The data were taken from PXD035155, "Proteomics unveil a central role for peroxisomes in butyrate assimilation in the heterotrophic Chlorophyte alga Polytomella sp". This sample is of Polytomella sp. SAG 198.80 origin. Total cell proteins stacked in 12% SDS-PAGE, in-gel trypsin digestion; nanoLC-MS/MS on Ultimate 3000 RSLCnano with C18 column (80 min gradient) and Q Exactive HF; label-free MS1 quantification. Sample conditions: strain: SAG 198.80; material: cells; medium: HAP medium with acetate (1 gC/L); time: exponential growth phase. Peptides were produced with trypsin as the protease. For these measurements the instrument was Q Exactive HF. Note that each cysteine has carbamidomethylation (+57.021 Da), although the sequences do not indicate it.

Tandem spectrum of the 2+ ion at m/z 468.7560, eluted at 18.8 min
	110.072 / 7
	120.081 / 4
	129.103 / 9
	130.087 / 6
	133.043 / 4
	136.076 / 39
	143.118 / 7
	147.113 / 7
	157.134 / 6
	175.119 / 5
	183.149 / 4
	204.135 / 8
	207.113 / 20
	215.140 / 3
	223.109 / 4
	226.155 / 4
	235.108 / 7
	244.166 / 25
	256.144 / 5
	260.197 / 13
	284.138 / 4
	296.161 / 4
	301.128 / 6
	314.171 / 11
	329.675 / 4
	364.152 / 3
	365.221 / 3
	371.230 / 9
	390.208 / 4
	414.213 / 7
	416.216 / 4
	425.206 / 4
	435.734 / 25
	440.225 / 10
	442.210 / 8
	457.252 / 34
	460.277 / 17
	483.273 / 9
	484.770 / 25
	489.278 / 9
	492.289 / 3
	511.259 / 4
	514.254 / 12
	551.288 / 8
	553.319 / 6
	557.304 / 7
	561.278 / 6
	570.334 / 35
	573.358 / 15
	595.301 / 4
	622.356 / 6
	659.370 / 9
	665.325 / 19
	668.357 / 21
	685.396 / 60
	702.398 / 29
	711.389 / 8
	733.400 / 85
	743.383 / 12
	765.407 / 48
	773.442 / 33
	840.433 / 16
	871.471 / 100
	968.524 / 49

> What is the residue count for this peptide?
It has 8 residues.

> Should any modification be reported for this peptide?
No, there is none to report.

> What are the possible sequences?
YAEIAELK (0.99)

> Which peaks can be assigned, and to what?
129.103 -> y1-18, 130.087 -> y1-17, 136.076 -> Y immonium, 147.113 -> y1, 207.113 -> a2, 235.108 -> b2, 260.197 -> y2, 296.161 -> internal AEI-18, 314.171 -> internal AEI, 364.152 -> b3, 371.230 -> y3-18, 460.277 -> y4, 573.358 -> y5, 702.398 -> y6, 773.442 -> y7

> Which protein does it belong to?
NADP-dependent oxidoreductase domain-containing protein (PPAR00522_LOCUS13246, A0A7S0V932, Polytomella parva), residues 305 to 312.

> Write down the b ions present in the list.
b2 and b3.

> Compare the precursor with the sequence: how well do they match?
The deviation from the calculated m/z of 468.7555 is +1.1 ppm.